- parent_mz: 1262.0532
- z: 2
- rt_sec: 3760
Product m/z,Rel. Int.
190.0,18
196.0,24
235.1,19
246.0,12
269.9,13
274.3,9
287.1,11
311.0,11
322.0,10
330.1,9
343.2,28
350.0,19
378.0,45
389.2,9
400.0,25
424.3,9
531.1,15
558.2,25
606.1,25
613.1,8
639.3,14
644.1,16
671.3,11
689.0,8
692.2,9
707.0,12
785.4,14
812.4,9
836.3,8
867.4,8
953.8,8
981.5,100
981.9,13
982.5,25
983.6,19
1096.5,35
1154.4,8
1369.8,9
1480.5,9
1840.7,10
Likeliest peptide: [Carbamidomethyl]-C[Carbamidomethyl]C[Carbamidomethyl]LDTC[Carbamidomethyl]GTEC[Carbamidomethyl]LDPVNITNPVK (0.90)
Modifications: carbamidomethylation on the N-terminus, carbamidomethylation on C1, carbamidomethylation on C2, carbamidomethylation on C6 and carbamidomethylation on C10 | Calculated mass: 2522.0910 Da | Cleavages seen: 10 of 20 | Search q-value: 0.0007 | Residues whose order the peaks leave open: C1-C2, L3-D4, T5-E9, C10-L11, P13-V14, T17-N18, V20-K21
Identified fragments:
| m/z | ion |
|---|---|
| 246.0 | y2 |
| 343.2 | y3 |
| 558.2 | y5 |
| 671.3 | y6 |
| 785.4 | y7 |
| 981.5 | y9 |
| 1096.5 | y10 |
| 1369.8 | y12 |
| 378.0 | b2 |
| 606.1 | b4 |
| 1154.4 | b9 |
| 190.0 | a1 |
| 350.0 | a2 |
| 867.4 | y8-NH3 or b6 |

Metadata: Proteins were subjected to digestion with trypsin. Tandem mass spectra were obtained by HCD. Fragment tolerance: 0.5 m/z.